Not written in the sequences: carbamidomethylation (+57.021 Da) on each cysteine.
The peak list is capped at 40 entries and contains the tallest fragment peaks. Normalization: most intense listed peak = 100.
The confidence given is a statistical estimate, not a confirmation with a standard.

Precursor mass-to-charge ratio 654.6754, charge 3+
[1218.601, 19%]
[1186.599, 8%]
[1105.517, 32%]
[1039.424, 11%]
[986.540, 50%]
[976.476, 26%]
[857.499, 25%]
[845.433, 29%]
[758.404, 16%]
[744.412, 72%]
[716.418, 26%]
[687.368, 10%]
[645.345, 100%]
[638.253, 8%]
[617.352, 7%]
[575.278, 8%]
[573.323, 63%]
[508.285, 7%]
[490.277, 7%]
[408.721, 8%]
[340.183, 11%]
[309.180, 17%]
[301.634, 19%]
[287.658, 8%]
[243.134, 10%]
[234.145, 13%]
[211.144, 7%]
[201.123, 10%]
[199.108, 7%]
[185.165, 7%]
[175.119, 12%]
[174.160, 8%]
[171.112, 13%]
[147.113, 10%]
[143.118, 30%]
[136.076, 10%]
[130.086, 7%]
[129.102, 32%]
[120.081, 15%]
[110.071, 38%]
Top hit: GIHSLHVLEMSANPLESK
ID confidence: very strong
Mods: none
Monoisotopic mass: 1961.0040 Da
Precursor mass error: +0.2 ppm
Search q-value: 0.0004
Organism: Xenopus laevis
Stretches of unproven order: G1-I2, H3-L5, P14-E16
Fragment matches:
immonium H 110.071
y1-H2O 129.102
y1-NH3 130.086
a2 143.118
y1 147.113
b2 171.112
int(SL) 201.123
int(PL) 211.144
y2 234.145
int(LE) 243.134
int(PLE) 340.183
b5-H2O 490.277
b5 508.285
y5 573.323
a6 617.352
b6 645.345
y6 687.368
a7 716.418
b7 744.412
y7 758.404
y8 845.433
b8 857.499
y9 976.476
b9 986.540
y10 1105.517
b11-H2O 1186.599
y11 1218.601

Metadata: This one is from Xenopus laevis. Stage NF60 calvaria cleaned with collagenase/trypsin and dried, chondroitinase-treated, then extracted sequentially with 4 M guanidine (E1) and 0.5 M EDTA (E2). SP3 cleanup and trypsin digestion, reversed-phase nanoLC on UltiMate 3000 with Q Exactive HF-X, HCD. The protease here was trypsin. Source instrument: Q Exactive HF-X. Fragments with a clear isotope pattern were recalculated as singly charged ions.